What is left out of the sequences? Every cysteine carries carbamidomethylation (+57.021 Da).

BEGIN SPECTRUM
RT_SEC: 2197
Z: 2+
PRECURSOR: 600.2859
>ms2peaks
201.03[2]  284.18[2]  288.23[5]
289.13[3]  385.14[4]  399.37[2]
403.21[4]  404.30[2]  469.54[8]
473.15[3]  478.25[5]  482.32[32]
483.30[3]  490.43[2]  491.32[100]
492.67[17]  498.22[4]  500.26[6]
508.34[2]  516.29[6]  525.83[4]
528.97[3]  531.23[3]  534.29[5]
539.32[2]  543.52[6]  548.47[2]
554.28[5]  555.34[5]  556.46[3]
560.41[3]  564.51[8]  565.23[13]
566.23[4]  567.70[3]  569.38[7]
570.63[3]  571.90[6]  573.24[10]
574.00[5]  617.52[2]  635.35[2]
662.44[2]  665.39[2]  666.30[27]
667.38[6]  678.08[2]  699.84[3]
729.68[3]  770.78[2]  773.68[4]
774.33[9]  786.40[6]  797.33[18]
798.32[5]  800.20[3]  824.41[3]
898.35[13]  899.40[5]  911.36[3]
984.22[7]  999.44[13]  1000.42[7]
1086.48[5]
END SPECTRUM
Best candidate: LSTTMTSMAEK
Estimated probability: 99%
PTMs: none
Calculated monoisotopic mass: 1198.5574 Da
Precursor mass error: -0.1 ppm
Share of listed intensity explained: 53%
Bond coverage: 7 of 10
Order not shown by the fragments: M8-K11
Fragment ions:
478.25	y4
565.23	y5 +S
666.30	y6 +T
797.33	y7 +M
898.35	y8 +T
999.44	y9 +T
1086.48	y10 +S
201.03	b2 +LS
403.21	b4 +TT
534.29	b5 +M
635.35	b6 +T
491.32	y9-H2O++
284.18	b3-H2O
385.14	b4-H2O
516.29	b5-H2O
566.23	y5 isotope
667.38	y6 isotope
798.32	y7 isotope
899.40	y8 isotope
1000.42	y9 isotope

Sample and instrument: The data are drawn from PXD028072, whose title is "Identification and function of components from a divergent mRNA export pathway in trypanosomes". Species of origin: Trypanosoma cruzi Dm28c. Sample conditions: strain: Dm28c; genotype: wild type. Enzyme: trypsin. MS used: LTQ Orbitrap XL ETD. The fragment scans are low resolution (about ±0.5 m/z).